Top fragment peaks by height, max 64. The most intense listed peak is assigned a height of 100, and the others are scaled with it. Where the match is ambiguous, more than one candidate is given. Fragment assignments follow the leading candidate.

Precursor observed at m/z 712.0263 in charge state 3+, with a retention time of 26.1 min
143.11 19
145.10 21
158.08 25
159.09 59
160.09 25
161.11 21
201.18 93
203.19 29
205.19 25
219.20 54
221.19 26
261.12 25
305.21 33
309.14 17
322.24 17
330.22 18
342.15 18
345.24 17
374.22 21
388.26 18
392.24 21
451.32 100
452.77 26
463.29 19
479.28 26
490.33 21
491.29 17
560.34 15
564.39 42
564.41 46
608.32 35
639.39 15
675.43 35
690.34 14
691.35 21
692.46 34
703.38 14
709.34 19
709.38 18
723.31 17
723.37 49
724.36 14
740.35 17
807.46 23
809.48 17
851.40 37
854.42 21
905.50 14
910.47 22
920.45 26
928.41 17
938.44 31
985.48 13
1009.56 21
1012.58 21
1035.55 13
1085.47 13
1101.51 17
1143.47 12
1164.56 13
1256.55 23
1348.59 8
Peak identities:
451.32: y1
159.09: imm(W)
564.41: y2
851.40: b5
675.43: y3-NH3
608.32: b3
692.46: y3
938.44: b6
479.28: b2
1256.55: b9
392.24: b1
1085.47: b7
Match: (itraq8)-SSEDQSM(ox)GNWQIK(itraq8)
P(correct): 99%
Modified residues: an iTRAQ 8-plex tag on the N-terminus, oxidation on M7 and an iTRAQ 8-plex tag on K13; Monoisotopic mass: 2133.0622 Da; Error: -2.4 ppm; Matched intensity: 29%; Bonds covered: 10 of 12; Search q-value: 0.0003; Order not shown by the fragments: D4-Q5, G8-N9

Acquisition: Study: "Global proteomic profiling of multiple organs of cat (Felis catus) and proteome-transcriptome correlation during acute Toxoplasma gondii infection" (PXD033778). Taxonomy: Felis catus. Experimental condition: time: 7 days post-infection. Proteolysis was carried out with trypsin. Instrument for these spectra: TripleTOF 5600.